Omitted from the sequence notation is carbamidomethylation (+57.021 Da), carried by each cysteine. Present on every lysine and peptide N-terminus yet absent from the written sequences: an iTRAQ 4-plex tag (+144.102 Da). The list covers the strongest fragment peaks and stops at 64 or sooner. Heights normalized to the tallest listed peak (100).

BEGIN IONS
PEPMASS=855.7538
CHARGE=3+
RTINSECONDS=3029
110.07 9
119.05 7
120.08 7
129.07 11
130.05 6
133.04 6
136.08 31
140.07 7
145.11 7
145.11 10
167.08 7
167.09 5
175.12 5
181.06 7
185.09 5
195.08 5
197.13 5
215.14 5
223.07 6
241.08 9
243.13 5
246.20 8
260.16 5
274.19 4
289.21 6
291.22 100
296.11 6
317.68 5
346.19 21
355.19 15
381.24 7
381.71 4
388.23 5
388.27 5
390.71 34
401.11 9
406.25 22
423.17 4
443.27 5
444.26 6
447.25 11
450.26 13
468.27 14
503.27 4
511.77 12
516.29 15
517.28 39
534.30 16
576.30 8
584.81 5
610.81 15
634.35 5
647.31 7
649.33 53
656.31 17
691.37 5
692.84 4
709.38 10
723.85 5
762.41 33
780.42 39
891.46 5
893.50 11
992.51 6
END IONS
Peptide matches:
  VHSPSGALEECYVTEIDQDK (0.99)
Formula: C104[13C]6H173N27[15N]2O39S | Calculated monoisotopic mass: 2564.2308 Da | Precursor mass error: +3.4 ppm | Explained intensity: 78% | Bond coverage: 15 of 19 | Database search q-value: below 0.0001 | Protein match: Filamin-A (FLNA, P21333) | Residues: 2368-2387 | Measured neutral mass: 2564.240 Da | Order taken from the database: V1-H2, P4-G6, Y12-V13
Peaks accounted for:
- imm. H, 110.07
- int. GA, 129.07
- imm. C(cam), 133.04
- imm. Y, 136.08
- int. SP-H2O, 167.08
- int. SP, 185.09
- int. LE-CO, 215.14
- int. LE, 243.13
- y1-NH3+, 274.19
- y1+, 291.22
- b5-H2O++, 317.68
- b6-H2O++, 346.19
- b6++, 355.19
- b2+, 381.24
- y5++, 381.71
- y2-H2O+, 388.23
- b7++, 390.71
- y2+, 406.25
- int. CYV, 423.17
- b8++, 447.25
- b3-H2O+, 450.26
- b3+, 468.27
- b9++, 511.77
- y3-H2O+, 516.29
- y3-NH3+, 517.28
- y3+, 534.30
- b10++, 576.30
- b5-H2O+, 634.35
- b11-H2O++, 647.31
- y4+, 649.33
- b11++, 656.31
- b6-H2O+, 691.37
- b6+, 709.38
- y5+, 762.41
- b7+, 780.42
- y6+, 891.46
- b8+, 893.50
- y7+, 992.51

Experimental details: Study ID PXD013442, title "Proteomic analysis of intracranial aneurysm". Organism of origin: Homo sapiens. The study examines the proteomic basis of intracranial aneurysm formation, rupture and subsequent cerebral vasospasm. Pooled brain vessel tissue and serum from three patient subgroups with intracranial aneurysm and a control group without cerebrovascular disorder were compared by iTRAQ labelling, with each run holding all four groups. Digested with trypsin. Mass spectrometer: LTQ Orbitrap. Fragmentation method: HCD.